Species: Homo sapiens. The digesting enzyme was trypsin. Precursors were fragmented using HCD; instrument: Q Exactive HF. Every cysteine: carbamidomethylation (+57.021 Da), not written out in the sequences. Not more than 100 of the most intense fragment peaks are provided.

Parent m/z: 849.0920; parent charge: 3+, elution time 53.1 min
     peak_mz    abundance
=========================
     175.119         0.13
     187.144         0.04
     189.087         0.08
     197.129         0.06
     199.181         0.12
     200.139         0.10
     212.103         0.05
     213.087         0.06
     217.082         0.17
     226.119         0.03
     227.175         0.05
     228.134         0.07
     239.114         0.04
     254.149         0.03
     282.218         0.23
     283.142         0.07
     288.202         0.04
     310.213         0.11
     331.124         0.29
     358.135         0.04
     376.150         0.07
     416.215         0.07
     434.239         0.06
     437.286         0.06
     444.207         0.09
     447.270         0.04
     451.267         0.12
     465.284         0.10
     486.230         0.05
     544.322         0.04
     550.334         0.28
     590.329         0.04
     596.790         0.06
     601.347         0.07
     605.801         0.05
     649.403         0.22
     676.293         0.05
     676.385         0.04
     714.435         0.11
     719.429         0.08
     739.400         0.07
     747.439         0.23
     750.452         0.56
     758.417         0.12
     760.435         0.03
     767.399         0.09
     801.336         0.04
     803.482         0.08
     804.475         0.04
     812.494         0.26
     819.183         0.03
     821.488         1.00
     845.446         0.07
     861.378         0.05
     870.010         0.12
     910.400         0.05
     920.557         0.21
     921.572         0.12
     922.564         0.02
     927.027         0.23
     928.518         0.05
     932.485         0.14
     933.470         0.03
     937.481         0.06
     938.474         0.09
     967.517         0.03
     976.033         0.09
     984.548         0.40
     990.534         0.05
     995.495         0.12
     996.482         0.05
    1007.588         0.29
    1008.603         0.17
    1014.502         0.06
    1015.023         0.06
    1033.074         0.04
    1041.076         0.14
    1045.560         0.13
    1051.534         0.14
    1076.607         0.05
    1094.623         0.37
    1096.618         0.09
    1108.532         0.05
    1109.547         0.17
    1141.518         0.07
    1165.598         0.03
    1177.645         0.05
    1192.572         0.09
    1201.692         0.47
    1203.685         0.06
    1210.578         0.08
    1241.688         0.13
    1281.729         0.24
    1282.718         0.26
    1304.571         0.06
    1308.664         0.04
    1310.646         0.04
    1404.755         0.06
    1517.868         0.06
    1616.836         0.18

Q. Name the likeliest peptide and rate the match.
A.
1. SENLGQGDKPDYFSSVATVVYLR (near certain)

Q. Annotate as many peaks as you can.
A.
- 175.119: y(1)
- 189.087: a(2)
- 200.139: int. NL-CO
- 213.087: int. PD
- 217.082: b(2)
- 228.134: int. NL
- 288.202: y(2)
- 331.124: b(3)
- 358.135: int. GQGD
- 376.150: int. PDY
- 416.215: a(4)
- 434.239: y(3)-NH3
- 444.207: b(4)
- 451.267: y(3)
- 550.334: y(4)
- 649.403: y(5)
- 750.452: y(6)
- 801.336: b(8)
- 803.482: y(7)-H2O
- 821.488: y(7)
- 920.557: y(8)
- 1007.588: y(9)
- 1014.502: y(18)-NH3 2+
- 1051.534: y(19) 2+
- 1076.607: y(10)-H2O
- 1094.623: y(10)
- 1141.518: b(11)
- 1241.688: y(11)
- 1304.571: b(12)
- 1404.755: y(12)
- 1616.836: y(14)

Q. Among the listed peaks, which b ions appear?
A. b2, b3, b4, b8, b11 and b12.

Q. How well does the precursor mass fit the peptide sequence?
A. The m/z calculates to 849.0905, so the error is +1.8 ppm.